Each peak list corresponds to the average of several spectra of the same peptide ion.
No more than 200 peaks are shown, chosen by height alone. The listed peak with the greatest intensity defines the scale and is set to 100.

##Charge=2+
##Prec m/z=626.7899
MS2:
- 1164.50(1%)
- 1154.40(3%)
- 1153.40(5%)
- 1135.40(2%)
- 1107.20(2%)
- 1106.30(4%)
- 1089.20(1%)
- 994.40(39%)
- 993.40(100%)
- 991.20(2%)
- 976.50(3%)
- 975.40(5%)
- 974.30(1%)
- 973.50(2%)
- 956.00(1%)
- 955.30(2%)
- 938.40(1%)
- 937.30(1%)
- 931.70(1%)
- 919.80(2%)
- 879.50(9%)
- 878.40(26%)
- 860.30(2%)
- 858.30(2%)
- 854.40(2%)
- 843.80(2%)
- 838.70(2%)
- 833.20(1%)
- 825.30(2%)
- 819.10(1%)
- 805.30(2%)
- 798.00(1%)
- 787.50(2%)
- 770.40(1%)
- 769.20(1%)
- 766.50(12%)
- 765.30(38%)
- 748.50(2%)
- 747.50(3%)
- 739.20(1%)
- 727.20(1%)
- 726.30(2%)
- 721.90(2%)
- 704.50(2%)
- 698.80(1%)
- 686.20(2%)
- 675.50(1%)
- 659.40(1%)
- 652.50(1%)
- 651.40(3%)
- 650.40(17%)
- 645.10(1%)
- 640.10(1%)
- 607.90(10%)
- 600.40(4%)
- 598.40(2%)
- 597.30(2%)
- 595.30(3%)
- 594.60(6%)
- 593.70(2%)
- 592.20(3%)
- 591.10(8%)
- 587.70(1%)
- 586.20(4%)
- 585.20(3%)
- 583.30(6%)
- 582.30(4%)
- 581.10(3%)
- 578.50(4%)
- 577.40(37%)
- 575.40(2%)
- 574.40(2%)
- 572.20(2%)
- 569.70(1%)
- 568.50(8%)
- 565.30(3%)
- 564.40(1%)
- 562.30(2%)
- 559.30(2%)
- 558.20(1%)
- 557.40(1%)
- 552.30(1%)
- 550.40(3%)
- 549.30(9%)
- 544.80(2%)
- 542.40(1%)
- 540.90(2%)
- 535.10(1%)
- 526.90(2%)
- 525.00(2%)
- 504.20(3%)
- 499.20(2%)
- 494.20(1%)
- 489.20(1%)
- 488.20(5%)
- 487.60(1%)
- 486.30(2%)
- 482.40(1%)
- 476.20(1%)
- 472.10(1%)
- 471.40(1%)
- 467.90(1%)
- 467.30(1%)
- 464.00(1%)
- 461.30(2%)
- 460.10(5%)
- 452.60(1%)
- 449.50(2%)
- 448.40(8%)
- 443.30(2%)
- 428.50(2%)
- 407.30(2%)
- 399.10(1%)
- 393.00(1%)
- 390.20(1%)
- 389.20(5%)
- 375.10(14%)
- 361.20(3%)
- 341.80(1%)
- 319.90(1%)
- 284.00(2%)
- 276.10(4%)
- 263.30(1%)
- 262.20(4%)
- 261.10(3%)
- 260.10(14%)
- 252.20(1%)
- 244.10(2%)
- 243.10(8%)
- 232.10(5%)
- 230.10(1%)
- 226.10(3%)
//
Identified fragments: 262.20 is y2 +DK, 361.20 is y3 +V, 448.40 is y4 +S, 549.30 is y5 +T, 650.40 is y6 +T, 765.30 is y7 +D, 878.40 is y8 +L, 993.40 is y9 +D, 1153.40 is y10 +C[+57.0215], 577.40 is y10^2+, 260.10 is b2 +VC[+57.0215], 375.10 is b3 +D, 488.20 is b4 +L, 805.30 is b7 +DTT, 975.40 is y9-H2O, 1135.40 is y10-H2O, 568.50 is y10-H2O^2+, 585.20 is b5-H2O, 686.20 is b6-H2O, 973.50 is b9-H2O, 232.10 is a2, 460.10 is a4, 449.50 is y4 M+1, 489.20 is b4 M+1, 550.40 is y5 M+1, 651.40 is y6 M+1, 879.50 is y8 M+1, 994.40 is y9 M+1, 1154.40 is y10 M+1
Ranking:
* VC[+57.0215]DLDTTSVDK | secure
Modifications: carbamidomethylation on C2
Elemental formula: C50H85N13O22S
Protein match: Probable anthranilate synthase component 1 (trp3, O94582)
Protein positions: 339-349

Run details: The biological material was derived from Schizosaccharomyces pombe. Fragmentation | CID. MS2 resolution: low (0.5 m/z tolerance).